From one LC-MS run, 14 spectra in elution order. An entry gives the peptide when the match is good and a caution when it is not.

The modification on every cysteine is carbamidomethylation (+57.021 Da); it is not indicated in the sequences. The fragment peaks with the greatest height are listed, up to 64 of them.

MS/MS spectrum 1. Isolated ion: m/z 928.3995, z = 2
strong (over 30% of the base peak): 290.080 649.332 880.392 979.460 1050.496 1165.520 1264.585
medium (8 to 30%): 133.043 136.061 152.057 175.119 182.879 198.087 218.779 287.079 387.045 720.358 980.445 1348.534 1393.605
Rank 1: ASGSCEVDAVCATQSGTR
Confidence: fairly high, 90%
Other candidates: none close
Fragment matches: 133.043 = immonium C(cam); 175.119 = y1; 198.087 = b3-H2O; 290.080 = int CE; 649.332 = y6; 720.358 = y7; 880.392 = y8; 979.460 = y9; 1050.496 = y10; 1165.520 = y11; 1264.585 = y12

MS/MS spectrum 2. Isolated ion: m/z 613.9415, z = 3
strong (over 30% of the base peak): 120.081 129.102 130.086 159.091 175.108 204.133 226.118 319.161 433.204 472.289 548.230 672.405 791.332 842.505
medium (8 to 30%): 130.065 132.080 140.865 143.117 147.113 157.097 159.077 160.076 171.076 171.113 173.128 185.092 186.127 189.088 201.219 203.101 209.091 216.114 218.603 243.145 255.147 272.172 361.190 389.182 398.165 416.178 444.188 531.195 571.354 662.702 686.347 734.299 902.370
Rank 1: TTNKPSGFSEGWDNN[Deamidated]GK
Confidence: high, 98%
Other candidates: none close
Protein match: Endochitinase-like (PROFUN_04378, A0A2P6NHT2)
Fragment matches: 120.081 = immonium F; 129.102 = y1-H2O; 130.086 = y1-NH3; 147.113 = y1; 159.091 = immonium W; 175.108 = a2; 185.092 = b2-H2O; 203.101 = b2; 204.133 = y2; 243.145 = int NK; 319.161 = y3; 389.182 = int PSGF; 416.178 = y4-NH3; 433.204 = y4; 548.230 = y5; 686.347 = b7; 791.332 = y7; 902.370 = y8-H2O

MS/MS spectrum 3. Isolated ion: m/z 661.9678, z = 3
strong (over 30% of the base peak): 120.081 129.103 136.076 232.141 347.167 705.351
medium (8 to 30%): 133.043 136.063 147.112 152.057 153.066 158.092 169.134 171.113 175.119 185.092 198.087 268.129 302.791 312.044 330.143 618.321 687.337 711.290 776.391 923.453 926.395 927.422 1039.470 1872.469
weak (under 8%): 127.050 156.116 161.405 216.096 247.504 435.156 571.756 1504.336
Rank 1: GSAPSTTANNCFASGTIN[Deamidated]GR
Confidence: fairly high, 90%
Other candidates: none close
Protein match: Bulb-type lectin domain-containing protein (PROFUN_05874, A0A2P6NKS8)
Fragment matches: 120.081 = immonium F; 127.050 = b2-H2O; 133.043 = immonium C(cam); 158.092 = y1-NH3; 175.119 = y1; 185.092 = int PS; 198.087 = b3-H2O; 216.096 = b3; 232.141 = y2; 330.143 = y3-NH3; 347.167 = y3; 618.321 = y6; 687.337 = y7-H2O; 705.351 = y7; 776.391 = y8; 923.453 = y9

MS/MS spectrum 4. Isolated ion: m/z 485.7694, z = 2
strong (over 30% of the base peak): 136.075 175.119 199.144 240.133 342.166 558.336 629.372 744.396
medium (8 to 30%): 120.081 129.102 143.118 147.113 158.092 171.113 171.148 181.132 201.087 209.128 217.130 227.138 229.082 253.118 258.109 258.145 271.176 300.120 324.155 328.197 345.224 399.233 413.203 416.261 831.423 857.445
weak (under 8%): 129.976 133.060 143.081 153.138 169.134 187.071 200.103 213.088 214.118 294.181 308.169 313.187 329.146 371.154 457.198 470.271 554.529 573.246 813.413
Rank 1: [Delta:H(2)C(2)]-ISDAAAAGLR
Confidence: fairly high, 90%
Other candidates: none close
Protein match: Ice nucleation protein (PROFUN_00189, A0A2P6P0Y4)
Fragment matches: 143.081 = int AA; 143.118 = int GL-CO; 158.092 = y1-NH3; 171.113 = int GL; 175.119 = y1; 187.071 = int DA; 199.144 = a2; 200.103 = int AAG; 209.128 = b2-H2O; 214.118 = int AAA; 227.138 = b2; 258.109 = int DAA; 271.176 = y2-NH3; 313.187 = int AAGL; 324.155 = b3-H2O; 328.197 = y3-NH3; 329.146 = int DAAA; 342.166 = b3; 345.224 = y3; 399.233 = y4-NH3; 413.203 = b4; 416.261 = y4; 470.271 = y5-NH3; 558.336 = y6; 629.372 = y7; 744.396 = y8; 813.413 = y9-H2O; 831.423 = y9

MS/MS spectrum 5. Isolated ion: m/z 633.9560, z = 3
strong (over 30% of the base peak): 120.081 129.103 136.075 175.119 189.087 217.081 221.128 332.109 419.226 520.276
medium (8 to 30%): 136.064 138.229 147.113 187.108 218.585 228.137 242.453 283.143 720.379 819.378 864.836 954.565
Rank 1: SEDVSNN[Deamidated]GQFTSITSQGK
Confidence: medium, 70%
Other candidates: SEDVSN[Deamidated]NGQFTSITSQGK (very low, 15%); SEDVSNNGQ[Deamidated]FTSITSQGK (very low, 5%)
Protein match: Glucose/sorbosone dehydrogenase domain-containing protein (PROFUN_12337, A0A2P6N9E8)
Fragment matches (top candidate): 120.081 = immonium F; 129.103 = y1-H2O; 147.113 = y1; 187.108 = y2-NH3; 189.087 = a2; 217.081 = b2; 332.109 = b3; 419.226 = y4; 520.276 = y5; 720.379 = y7

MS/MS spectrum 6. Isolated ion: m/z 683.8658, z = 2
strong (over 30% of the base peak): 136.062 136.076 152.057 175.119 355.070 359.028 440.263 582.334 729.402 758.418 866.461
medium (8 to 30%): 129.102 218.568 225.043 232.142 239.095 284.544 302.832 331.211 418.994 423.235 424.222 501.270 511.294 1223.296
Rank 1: TSAAGIHFAAPPAR
Confidence: fairly high, 90%
Other candidates: none close
Fragment matches: 175.119 = y1; 423.235 = y4-NH3; 440.263 = y4; 501.270 = b6; 511.294 = y5; 582.334 = y6; 729.402 = y7; 866.461 = y8

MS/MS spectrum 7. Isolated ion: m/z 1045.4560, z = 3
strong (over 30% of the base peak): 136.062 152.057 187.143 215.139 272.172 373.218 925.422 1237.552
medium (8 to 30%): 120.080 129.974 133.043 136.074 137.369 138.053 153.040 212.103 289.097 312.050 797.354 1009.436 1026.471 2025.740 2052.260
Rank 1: TLVSCADTTCQIN[Deamidated]GVCNPNTGACTYTPR selected as M+2
Confidence: medium, 75%
Other candidates: TLVSCADTTCQINGVCN[Deamidated]PNTGACTYTPR selected as M+2 (very low, 10%)
Protein match: PA14 domain-containing protein (PROFUN_04360, A0A2P6NHP0)
Fragment matches (top candidate): 133.043 = immonium C(cam); 136.074 = immonium Y; 187.143 = a2; 212.103 = int NP; 215.139 = b2; 272.172 = y2; 289.097 = int CQ; 373.218 = y3; 797.354 = y6; 925.422 = y8; 1009.436 = y9-NH3; 1026.471 = y9; 1237.552 = y11

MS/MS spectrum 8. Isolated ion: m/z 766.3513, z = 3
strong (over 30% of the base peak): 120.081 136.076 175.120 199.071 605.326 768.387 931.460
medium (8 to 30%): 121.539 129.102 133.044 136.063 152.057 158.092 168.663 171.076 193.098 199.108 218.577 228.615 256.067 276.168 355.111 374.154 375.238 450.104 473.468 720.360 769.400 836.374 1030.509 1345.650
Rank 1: GDKDPTCSSVGYVYYTEVTR
Confidence: fairly high, 90%
Other candidates: none close
Protein match: EGF-like domain-containing protein (PROFUN_05107, A0A2P6NRX5)
Fragment matches: 133.044 = immonium C(cam); 136.076 = immonium Y; 158.092 = y1-NH3; 175.120 = y1; 199.108 = int PT; 276.168 = y2; 375.238 = y3; 605.326 = y5; 768.387 = y6; 931.460 = y7; 1030.509 = y8

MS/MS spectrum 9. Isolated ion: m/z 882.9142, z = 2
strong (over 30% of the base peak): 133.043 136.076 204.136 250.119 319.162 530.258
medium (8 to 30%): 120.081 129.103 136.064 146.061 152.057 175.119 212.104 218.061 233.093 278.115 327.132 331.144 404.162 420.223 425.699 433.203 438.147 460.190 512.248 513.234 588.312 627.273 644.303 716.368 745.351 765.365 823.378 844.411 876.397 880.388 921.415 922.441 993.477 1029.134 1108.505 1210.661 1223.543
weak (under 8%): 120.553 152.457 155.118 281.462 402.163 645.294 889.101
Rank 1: NYCGLEAIVTNPNN[Deamidated]GK
Confidence: high, 98%
Other candidates: none close
Protein match: SCP domain-containing protein (PROFUN_11527, A0A2P6NA20)
Fragment matches: 129.103 = y1-H2O; 133.043 = immonium C(cam); 136.076 = immonium Y; 204.136 = y2; 212.104 = int NP; 218.061 = int CG; 250.119 = a2; 278.115 = b2; 319.162 = y3; 327.132 = int PNN[Deamidated]; 331.144 = int CGL; 433.203 = y4; 438.147 = b3; 460.190 = int CGLE; 513.234 = y5-NH3; 530.258 = y5; 627.273 = y6-NH3; 644.303 = y6; 745.351 = y7; 844.411 = y8; 921.415 = b8

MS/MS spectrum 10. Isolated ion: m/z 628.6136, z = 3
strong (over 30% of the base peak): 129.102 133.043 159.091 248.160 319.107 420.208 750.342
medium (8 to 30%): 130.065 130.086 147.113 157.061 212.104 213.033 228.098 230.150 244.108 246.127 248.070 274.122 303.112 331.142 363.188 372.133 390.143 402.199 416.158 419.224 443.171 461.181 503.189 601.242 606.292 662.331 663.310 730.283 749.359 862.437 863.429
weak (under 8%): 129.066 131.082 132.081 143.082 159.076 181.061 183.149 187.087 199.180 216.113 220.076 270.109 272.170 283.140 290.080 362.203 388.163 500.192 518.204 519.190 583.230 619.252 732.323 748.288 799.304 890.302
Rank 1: SCAAAGTECLISGWGN[Deamidated]TK
Confidence: high, 99%
Other candidates: none close
Protein match: Trypsin (P00761)
Fragment matches: 129.066 = int AG; 129.102 = y1-H2O; 130.086 = y1-NH3; 131.082 = int GT-CO; 133.043 = immonium C(cam); 143.082 = int AA; 147.113 = y1; 159.076 = int GT; 159.091 = immonium W; 216.113 = int GW-CO; 220.076 = a2; 230.150 = y2-H2O; 244.108 = int GW; 246.127 = int CL-CO; 248.070 = b2; 248.160 = y2; 274.122 = int CL; 290.080 = int EC; 303.112 = int CAA; 319.107 = b3; 331.142 = int SGW; 363.188 = y3; 372.133 = b4-H2O; 388.163 = int SGWG; 390.143 = b4; 402.199 = y4-H2O; 416.158 = int GWGN[Deamidated]; 420.208 = y4; 443.171 = b5-H2O; 461.181 = b5; 500.192 = b6-H2O; 518.204 = b6; 601.242 = b7-H2O; 606.292 = y5; 619.252 = b7; 663.310 = y6; 730.283 = b8-H2O; 732.323 = y7-H2O; 748.288 = b8; 750.342 = y7; 863.429 = y8; 890.302 = b9-H2O

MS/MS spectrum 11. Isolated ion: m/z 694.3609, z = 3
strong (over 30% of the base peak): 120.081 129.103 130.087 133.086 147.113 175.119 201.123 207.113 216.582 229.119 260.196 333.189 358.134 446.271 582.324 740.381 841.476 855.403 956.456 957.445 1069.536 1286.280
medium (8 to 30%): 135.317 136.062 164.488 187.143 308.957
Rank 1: LDLTN[Deamidated]GGQLVLTDATQQHR
Confidence: medium, 80%
Other candidates: LDLTNGGQ[Deamidated]LVLTDATQQHR (very low, 5%)
Protein match: Bulb-type lectin domain-containing protein (PROFUN_06648, A0A2P6MSX9)
Fragment matches (top candidate): 175.119 = y1; 201.123 = a2; 229.119 = b2; 358.134 = int N[Deamidated]GGQ; 740.381 = y6; 855.403 = y7; 956.456 = y8; 1069.536 = y9

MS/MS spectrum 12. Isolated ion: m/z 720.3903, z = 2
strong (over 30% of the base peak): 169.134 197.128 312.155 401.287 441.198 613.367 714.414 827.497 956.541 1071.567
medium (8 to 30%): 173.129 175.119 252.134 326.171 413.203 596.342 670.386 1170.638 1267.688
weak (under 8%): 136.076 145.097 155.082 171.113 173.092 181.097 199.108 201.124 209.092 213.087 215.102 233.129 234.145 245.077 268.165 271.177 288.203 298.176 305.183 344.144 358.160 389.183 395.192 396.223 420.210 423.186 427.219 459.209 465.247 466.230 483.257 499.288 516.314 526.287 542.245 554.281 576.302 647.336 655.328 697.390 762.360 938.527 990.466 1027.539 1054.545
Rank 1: ATPVDEITPDIIR
Confidence: high, 99%
Other candidates: none close
Protein match: Peptidase S53 domain-containing protein (PROFUN_00982, A0A2P6N4C6)
Fragment matches: 145.097 = a2; 155.082 = b2-H2O; 169.134 = int PV-CO; 171.113 = int TP-CO; 173.092 = b2; 175.119 = y1; 181.097 = int TP-H2O; 197.128 = int PV; 199.108 = int TP; 213.087 = int PD; 215.102 = int VD; 245.077 = int DE; 252.134 = b3-H2O; 271.177 = y2-NH3; 288.203 = y2; 298.176 = int TPV; 312.155 = int PVD; 326.171 = int PDI; 344.144 = int VDE; 358.160 = int DEI; 401.287 = y3; 413.203 = int TPVD; 427.219 = int ITPD; 441.198 = int PVDE; 459.209 = int DEIT; 466.230 = b5-H2O; 499.288 = y4-NH3; 516.314 = y4; 554.281 = int PVDEI; 596.342 = y5-NH3; 613.367 = y5; 655.328 = int PVDEIT; 697.390 = y6-NH3; 714.414 = y6; 827.497 = y7; 938.527 = y8-H2O; 956.541 = y8; 1054.545 = y9-NH3; 1071.567 = y9; 1170.638 = y10; 1267.688 = y11

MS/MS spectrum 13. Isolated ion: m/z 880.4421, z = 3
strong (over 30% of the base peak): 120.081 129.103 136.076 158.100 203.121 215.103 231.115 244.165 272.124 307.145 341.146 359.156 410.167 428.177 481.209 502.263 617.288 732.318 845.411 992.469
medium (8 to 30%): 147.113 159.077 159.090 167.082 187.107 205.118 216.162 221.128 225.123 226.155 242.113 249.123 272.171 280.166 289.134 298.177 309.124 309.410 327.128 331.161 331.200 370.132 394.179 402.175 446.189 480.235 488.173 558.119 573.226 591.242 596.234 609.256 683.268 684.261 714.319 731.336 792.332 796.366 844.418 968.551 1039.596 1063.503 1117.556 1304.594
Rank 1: [Delta:H(2)C(2)]-SSGTSYPDVLKCLKAPILSDSSCK
Confidence: low, 40%
Other candidates: none close
Fragment matches: 129.103 = y1-H2O; 136.076 = immonium Y; 147.113 = y1; 289.134 = y2-H2O; 307.145 = y2; 331.161 = a4; 341.146 = b4-H2O; 359.156 = b4; 394.179 = y3; 428.177 = b5-H2O; 446.189 = b5; 481.209 = y4; 591.242 = b6-H2O; 596.234 = y5; 609.256 = b6; 683.268 = y6; 1304.594 = b12-NH3

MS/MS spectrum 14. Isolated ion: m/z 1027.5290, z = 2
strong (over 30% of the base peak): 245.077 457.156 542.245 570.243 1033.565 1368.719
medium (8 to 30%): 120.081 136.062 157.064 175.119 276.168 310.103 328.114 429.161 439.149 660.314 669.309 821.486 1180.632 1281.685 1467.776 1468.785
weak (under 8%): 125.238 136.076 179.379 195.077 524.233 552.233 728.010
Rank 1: QTDEIVSTFPDFVSLVTR
Confidence: fairly high, 90%
Other candidates: none close
Protein match: Calponin-homology (CH) domain-containing protein (PROFUN_01425, A0A2P6NT70)
Fragment matches: 120.081 = immonium F; 175.119 = y1; 245.077 = int DE; 276.168 = y2; 328.114 = b3-NH3; 457.156 = b4-NH3; 570.243 = b5-NH3; 669.309 = b6-NH3; 821.486 = y7; 1033.565 = y9; 1180.632 = y10; 1281.685 = y11; 1368.719 = y12; 1467.776 = y13; 1468.785 = y13 isotope

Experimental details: The protease here was trypsin. The experiment used Q Exactive HF as its mass spectrometer.